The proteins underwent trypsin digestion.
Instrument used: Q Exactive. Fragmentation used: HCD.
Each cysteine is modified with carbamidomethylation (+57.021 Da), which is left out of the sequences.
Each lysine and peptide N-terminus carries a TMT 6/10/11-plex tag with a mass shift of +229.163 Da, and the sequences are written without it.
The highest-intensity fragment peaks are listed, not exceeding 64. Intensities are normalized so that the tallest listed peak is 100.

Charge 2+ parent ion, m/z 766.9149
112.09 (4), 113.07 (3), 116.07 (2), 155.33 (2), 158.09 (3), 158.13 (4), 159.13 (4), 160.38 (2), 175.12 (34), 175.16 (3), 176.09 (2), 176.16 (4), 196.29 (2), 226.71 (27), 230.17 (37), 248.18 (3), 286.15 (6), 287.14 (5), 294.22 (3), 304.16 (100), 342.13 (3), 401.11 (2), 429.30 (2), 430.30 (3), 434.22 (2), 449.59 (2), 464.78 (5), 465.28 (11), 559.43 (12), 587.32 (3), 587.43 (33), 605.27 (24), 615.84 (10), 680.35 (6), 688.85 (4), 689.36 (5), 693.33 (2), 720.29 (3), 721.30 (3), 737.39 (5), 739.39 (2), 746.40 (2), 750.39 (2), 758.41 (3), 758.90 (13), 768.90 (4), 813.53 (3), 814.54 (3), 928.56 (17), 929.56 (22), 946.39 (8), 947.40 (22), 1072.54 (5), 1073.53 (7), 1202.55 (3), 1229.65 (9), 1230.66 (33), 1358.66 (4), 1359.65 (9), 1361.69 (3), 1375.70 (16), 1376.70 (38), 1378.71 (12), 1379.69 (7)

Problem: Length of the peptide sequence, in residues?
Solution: The peptide has 8 residues.

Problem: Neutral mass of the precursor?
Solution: 1531.815 Da, the result of (m/z minus 1.00728) times 2.

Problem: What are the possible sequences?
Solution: KPEDWDER (confidence 99%)

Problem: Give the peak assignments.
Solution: imm. R-NH3 112.09 | y1-NH3 158.09 | y1 175.12 | intact tag 230.17 | y2-H2O 286.15 | y2-NH3 287.14 | y2 304.16 | int. PED 342.13 | b4^2+ 464.78 | a1 559.43 | b1 587.43 | y4 605.27 | y5 720.29 | y5 isotope 721.30 | prec-NH3^2+ 758.41 | b3 813.53 | b4 928.56 | y7 946.39 | b6 1229.65

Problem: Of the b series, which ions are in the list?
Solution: b1, b3, b4 and b6.